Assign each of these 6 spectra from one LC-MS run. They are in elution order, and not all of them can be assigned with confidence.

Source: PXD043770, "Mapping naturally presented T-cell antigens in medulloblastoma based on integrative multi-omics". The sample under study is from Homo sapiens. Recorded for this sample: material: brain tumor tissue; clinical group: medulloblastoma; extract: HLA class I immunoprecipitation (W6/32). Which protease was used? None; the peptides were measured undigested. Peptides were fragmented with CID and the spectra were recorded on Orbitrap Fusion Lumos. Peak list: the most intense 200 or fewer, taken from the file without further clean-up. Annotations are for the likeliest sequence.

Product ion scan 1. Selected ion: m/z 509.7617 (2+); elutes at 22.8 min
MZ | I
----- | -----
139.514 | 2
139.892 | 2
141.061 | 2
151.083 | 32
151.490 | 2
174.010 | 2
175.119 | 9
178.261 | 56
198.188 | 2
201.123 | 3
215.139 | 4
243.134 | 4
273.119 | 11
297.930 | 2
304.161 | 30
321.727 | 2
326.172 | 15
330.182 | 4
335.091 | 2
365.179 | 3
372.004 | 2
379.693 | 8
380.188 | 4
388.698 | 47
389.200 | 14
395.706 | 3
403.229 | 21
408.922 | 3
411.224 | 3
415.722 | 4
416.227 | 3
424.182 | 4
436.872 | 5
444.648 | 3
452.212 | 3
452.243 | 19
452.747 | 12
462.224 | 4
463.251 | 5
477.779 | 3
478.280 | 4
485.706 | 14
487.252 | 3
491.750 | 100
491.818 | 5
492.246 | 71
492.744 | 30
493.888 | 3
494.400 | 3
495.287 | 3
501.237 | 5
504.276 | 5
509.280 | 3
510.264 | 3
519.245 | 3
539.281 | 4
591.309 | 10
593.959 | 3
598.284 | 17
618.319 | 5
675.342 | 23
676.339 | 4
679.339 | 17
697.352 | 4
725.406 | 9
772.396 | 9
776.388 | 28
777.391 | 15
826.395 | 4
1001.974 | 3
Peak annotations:
ion	m/z
y1	175.12
y2	304.16
y3	403.23
y4	504.28
y5	618.32
y6	675.34
y7	776.39
y7²⁺	388.70
b2	243.13
y4-NH3	487.25
y7-H2O²⁺	379.69
y7-NH3²⁺	380.19
b3-H2O	326.17
b6-H2O	598.28
b7-H2O	697.35
b8-H2O	826.40
a2	215.14
internal TGN	273.12
y7²⁺ M+1	389.20
y6 M+1	676.34
y7 M+1	777.39
Hits:
- EITGNTVER (0.99)
Modified residues: none; Matched intensity: 36%; Cleavages seen: 7 of 8; Species: Homo sapiens

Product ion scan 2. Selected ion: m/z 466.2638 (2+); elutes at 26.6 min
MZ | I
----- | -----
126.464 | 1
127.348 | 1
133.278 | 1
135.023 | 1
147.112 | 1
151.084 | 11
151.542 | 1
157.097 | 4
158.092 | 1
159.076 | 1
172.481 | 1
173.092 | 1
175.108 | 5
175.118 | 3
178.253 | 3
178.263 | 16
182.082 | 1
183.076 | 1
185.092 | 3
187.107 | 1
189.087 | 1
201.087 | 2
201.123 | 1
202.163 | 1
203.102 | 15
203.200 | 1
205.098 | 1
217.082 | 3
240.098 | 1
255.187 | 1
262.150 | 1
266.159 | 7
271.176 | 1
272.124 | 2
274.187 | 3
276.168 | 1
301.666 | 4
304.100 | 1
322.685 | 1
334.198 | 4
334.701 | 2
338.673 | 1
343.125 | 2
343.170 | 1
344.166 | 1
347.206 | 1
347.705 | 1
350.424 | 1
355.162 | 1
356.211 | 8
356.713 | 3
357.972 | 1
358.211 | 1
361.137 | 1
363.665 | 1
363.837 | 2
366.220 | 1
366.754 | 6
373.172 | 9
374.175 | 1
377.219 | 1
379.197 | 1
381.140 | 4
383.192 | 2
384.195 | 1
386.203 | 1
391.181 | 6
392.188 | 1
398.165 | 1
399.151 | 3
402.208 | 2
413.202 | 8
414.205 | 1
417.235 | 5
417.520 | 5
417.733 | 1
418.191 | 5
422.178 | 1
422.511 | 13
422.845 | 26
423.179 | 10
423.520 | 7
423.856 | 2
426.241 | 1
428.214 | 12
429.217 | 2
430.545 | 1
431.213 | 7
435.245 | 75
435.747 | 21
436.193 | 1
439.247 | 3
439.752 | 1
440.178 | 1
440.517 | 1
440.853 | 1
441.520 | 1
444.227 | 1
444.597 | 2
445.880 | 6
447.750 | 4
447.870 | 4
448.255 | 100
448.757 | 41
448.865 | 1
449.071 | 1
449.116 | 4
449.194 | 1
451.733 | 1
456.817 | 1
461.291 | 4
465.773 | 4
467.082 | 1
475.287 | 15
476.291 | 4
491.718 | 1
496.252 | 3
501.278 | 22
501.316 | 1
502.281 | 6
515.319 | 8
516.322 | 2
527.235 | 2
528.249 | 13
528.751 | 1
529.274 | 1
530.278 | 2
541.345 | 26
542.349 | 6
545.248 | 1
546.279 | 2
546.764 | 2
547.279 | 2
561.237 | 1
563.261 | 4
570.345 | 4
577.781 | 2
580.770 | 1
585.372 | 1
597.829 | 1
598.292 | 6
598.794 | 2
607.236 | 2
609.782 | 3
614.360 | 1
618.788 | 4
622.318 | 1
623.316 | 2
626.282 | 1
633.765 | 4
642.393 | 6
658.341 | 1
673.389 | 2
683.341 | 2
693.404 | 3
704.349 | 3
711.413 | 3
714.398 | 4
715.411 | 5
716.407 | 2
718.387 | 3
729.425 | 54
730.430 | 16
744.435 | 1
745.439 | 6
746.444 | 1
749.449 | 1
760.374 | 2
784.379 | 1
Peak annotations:
ion	m/z
y1	175.12
y2	274.19
y5	541.35
y5²⁺	271.18
y6	642.39
y7	729.43
b2	203.10
b4	391.18
b7	658.34
y1-NH3	158.09
y7-H2O	711.41
y7-H2O²⁺	356.21
b2-H2O	185.09
b3-H2O	272.12
b4-H2O	373.17
a2	175.11
y7-H2O²⁺ M+1	356.71
b4-H2O M+1	374.18
b4 M+1	392.19
y5 M+1	542.35
y7 M+1	730.43
Hits:
- TTSTPGIVR (0.99)
Modified residues: none; Matched intensity: 21%; Cleavages seen: 5 of 8; Species: Homo sapiens

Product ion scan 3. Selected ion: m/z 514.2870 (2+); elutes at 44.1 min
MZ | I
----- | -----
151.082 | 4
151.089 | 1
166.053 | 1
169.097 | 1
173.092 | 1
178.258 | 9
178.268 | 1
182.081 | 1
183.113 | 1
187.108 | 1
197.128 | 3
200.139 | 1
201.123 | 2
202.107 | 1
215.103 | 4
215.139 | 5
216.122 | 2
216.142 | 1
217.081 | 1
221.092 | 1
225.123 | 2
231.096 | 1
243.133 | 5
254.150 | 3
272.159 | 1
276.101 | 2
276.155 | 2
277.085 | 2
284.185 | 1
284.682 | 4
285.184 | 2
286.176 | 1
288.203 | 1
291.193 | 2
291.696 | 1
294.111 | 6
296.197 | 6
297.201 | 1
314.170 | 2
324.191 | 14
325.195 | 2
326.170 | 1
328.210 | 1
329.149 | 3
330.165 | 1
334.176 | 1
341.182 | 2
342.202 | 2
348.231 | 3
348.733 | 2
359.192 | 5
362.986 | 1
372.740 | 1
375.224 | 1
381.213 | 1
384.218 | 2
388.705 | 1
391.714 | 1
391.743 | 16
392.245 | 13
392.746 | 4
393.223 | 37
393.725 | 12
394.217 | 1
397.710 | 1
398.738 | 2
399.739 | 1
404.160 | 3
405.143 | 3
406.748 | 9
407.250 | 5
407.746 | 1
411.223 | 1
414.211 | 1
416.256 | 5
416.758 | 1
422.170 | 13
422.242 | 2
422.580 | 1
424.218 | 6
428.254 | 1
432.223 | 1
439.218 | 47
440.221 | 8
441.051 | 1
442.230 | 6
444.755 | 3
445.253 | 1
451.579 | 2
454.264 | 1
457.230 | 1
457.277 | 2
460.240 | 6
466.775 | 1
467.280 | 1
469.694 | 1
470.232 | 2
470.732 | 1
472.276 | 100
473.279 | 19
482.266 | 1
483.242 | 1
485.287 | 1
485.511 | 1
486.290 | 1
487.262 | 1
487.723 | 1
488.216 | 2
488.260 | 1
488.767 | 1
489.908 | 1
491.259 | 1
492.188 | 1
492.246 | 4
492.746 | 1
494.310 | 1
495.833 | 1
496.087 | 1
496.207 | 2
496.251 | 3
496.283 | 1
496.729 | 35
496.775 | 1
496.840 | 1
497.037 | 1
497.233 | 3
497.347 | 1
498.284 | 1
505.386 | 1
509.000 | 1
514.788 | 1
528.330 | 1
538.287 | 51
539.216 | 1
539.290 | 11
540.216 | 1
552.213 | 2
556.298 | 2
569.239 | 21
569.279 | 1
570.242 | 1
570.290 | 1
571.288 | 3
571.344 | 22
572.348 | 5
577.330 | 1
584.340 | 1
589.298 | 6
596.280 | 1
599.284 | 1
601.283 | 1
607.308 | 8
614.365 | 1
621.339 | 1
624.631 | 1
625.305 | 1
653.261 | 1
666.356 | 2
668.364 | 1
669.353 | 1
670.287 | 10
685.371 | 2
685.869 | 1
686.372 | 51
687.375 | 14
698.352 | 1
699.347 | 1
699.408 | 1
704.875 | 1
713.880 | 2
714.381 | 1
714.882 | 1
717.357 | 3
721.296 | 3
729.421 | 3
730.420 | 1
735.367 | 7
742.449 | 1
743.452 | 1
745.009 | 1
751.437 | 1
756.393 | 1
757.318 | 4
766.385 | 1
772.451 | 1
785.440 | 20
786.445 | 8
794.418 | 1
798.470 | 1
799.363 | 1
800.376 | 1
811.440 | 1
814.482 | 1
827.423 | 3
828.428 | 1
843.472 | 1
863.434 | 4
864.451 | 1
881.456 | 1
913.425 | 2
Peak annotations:
ion	m/z
y2	276.16
y3	375.22
y4	472.28
y5	571.34
y5²⁺	286.18
y6	686.37
y7	785.44
y7²⁺	393.22
b2	243.13
b3	342.20
b4	457.23
b5	556.30
b8	881.46
y4-H2O	454.26
y6-H2O	668.36
y7-H2O²⁺	384.22
b2-H2O	225.12
b3-H2O	324.19
b4-H2O	439.22
b5-H2O	538.29
a2	215.14
internal VD-CO	187.11
internal VP	197.13
internal VD	215.10
internal VPV	296.20
internal VDV	314.17
internal PVE	326.17
internal VDVP	411.22
a2 M+1	216.14
internal VPV M+1	297.20
b3-H2O M+1	325.20
y7²⁺ M+1	393.73
b4-H2O M+1	440.22
y4 M+1	473.28
b5-H2O M+1	539.29
y5 M+1	572.35
y6 M+1	687.38
y7 M+1	786.45
Hits:
- EIVDVPVEK (0.99)
Modified residues: none; Matched intensity: 57%; Cleavages seen: 7 of 8; Species: Homo sapiens
Apparently also in the isolation window: ASLSTFQQM(+15.99), 2+, precursor 514.74. Ions: y1 166.05, b3 272.16, y2 294.11, b4 359.19, y3 422.17, b5 460.24, y4 569.24, b6 607.31, y5 670.29, b7 735.37, y6 757.32

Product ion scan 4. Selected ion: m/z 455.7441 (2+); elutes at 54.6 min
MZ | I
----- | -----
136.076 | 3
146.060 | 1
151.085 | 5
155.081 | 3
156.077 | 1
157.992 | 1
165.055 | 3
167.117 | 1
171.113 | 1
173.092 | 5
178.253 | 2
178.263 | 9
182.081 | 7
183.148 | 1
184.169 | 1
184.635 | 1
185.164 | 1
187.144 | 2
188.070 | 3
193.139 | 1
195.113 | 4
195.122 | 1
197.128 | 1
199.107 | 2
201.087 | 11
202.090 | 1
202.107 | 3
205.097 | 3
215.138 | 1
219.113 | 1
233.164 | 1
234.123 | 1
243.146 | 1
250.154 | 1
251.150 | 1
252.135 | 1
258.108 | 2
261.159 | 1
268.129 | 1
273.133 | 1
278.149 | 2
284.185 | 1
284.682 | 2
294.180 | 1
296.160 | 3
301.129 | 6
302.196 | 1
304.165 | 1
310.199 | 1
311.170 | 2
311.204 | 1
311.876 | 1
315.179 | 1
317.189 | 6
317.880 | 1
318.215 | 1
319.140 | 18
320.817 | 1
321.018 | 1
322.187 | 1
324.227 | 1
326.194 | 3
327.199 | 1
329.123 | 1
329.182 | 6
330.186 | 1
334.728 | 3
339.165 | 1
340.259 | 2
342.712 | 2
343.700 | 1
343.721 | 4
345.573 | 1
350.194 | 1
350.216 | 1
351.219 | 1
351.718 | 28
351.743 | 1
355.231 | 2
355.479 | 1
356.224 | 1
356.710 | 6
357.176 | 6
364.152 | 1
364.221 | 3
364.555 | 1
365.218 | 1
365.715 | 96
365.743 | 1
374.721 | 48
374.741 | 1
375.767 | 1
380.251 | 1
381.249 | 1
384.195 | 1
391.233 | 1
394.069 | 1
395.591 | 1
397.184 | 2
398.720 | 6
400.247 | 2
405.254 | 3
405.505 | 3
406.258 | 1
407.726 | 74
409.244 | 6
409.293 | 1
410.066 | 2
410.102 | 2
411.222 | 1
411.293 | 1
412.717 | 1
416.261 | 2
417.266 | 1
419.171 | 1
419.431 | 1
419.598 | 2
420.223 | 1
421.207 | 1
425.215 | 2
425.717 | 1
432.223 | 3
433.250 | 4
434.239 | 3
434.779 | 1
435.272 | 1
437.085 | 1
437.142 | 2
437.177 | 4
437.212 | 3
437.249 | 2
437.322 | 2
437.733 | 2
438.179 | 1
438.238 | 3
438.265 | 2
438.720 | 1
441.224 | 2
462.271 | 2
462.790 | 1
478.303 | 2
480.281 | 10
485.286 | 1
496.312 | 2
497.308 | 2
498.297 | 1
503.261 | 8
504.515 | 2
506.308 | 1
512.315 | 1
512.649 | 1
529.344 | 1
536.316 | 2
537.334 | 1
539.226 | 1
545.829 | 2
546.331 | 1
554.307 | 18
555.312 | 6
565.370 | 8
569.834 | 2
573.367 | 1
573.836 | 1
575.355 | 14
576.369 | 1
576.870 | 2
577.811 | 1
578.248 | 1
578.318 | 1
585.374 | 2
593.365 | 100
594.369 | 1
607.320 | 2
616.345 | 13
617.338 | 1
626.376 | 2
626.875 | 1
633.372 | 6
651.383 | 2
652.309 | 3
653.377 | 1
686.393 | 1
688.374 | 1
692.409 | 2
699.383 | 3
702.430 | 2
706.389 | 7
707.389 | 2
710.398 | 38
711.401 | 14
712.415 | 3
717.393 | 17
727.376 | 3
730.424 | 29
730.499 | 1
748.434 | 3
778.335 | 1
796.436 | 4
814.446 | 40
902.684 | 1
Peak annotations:
ion	m/z
y1	205.10
y2	304.17
y3	441.22
y4	554.31
y5	653.38
y6	710.40
y7²⁺	420.22
b2	201.09
b3	258.11
b4	357.18
b6	607.32
b7	706.39
y7-H2O²⁺	411.22
b4-H2O	339.17
b7-H2O	688.37
a2	173.09
a4	329.18
b2 M+1	202.09
a4 M+1	330.19
y4 M+1	555.31
b7 M+1	707.39
y6 M+1	711.40
Hits:
- AEGVLHVW (0.90)
Modified residues: none; Matched intensity: 14%; Cleavages seen: 7 of 7; Species: Homo sapiens

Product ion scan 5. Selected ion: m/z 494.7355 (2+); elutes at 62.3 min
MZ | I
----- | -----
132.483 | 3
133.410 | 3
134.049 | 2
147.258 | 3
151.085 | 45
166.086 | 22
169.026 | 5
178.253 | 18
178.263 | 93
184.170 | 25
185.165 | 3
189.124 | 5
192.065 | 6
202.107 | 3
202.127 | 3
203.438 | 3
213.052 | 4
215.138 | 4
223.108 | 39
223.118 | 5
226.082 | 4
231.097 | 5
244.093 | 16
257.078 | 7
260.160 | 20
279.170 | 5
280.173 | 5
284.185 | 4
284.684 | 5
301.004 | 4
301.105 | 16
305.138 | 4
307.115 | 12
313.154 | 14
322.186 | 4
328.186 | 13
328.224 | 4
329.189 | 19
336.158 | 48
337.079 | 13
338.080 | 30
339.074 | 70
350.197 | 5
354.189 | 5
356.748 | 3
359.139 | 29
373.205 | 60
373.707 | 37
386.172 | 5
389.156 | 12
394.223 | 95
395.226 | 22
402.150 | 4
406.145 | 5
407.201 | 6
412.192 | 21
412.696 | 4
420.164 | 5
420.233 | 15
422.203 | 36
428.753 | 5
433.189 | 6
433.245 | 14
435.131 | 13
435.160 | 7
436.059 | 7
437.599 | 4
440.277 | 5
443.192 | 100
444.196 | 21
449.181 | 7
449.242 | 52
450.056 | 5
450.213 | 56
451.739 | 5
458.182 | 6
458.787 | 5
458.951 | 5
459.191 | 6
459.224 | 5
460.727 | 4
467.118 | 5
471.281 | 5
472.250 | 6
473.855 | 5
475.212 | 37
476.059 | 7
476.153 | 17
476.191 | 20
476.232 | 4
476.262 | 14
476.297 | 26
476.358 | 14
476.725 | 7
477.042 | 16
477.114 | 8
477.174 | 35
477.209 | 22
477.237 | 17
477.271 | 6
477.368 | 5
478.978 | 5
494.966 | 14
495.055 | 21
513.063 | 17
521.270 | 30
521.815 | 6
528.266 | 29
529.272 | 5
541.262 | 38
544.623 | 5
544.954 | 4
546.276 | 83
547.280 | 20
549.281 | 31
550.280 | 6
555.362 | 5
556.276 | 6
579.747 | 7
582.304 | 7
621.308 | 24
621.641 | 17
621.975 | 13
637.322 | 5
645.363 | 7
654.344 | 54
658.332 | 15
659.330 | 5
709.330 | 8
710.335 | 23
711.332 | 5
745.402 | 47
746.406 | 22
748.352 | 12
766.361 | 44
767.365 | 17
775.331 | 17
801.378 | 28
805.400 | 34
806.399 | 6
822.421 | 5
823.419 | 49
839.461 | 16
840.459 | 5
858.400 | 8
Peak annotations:
ion	m/z
y1	166.09
y2	223.11
y3	386.17
y4	443.19
y5	556.28
b2	231.10
b4	433.19
b5	546.28
b7	766.36
b5-H2O	528.27
b7-H2O	748.35
y4 M+1	444.20
b5-H2O M+1	529.27
b5 M+1	547.28
b7 M+1	767.37
Hits:
- TETTIGYGF (0.99)
Modified residues: none; Matched intensity: 17%; Cleavages seen: 6 of 8; Species: Homo sapiens

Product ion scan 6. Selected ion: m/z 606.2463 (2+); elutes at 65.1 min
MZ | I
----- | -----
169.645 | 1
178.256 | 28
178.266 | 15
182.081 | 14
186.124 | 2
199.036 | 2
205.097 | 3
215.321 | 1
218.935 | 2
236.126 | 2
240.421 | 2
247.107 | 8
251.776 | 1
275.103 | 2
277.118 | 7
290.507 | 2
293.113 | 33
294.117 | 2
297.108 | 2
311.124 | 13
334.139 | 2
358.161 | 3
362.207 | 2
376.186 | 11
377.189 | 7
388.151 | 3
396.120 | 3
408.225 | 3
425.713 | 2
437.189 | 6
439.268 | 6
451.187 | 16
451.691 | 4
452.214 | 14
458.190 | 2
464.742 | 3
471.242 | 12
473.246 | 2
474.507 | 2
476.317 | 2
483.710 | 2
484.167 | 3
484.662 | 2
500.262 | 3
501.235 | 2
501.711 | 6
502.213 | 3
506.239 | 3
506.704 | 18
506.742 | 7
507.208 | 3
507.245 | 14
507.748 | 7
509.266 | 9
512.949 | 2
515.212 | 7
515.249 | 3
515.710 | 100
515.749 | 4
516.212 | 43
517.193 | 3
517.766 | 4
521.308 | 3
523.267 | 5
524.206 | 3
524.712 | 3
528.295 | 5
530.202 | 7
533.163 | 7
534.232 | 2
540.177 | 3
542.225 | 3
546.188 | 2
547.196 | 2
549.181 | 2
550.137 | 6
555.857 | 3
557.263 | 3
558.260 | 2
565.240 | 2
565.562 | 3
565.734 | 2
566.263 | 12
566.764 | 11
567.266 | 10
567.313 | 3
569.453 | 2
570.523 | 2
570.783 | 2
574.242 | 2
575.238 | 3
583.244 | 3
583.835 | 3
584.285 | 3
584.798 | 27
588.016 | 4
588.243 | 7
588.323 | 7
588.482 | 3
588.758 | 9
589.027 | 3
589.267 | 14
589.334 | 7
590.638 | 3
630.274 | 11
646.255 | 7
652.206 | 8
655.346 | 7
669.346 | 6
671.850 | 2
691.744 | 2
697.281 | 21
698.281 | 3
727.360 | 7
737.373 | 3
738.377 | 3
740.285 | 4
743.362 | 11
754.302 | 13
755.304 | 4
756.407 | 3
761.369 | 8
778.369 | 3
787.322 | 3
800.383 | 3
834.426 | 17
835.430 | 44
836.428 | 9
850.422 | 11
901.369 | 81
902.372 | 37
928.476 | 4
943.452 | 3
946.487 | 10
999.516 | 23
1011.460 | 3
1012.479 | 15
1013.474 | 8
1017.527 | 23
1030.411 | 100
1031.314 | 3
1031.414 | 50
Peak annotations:
ion	m/z
y1	182.08
y2	311.12
y3	458.19
y4	515.21
y5	646.26
b5	697.28
b6	754.30
b7	901.37
b7²⁺	451.19
b8	1030.41
b8²⁺	515.71
y2-H2O	293.11
b8-H2O²⁺	506.70
internal GF	205.10
internal FE	277.12
internal GFE	334.14
y2-H2O M+1	294.12
b7²⁺ M+1	451.69
b8-H2O²⁺ M+1	507.21
b8²⁺ M+1	516.21
b5 M+1	698.28
b6 M+1	755.30
b7 M+1	902.37
b8 M+1	1031.41
Hits:
- RM(+15.99)FDMGFEY (0.75)
- RMFDM(+15.99)GFEY (0.25)
Too few site-determining ions to place the modification firmly.
Species: Homo sapiens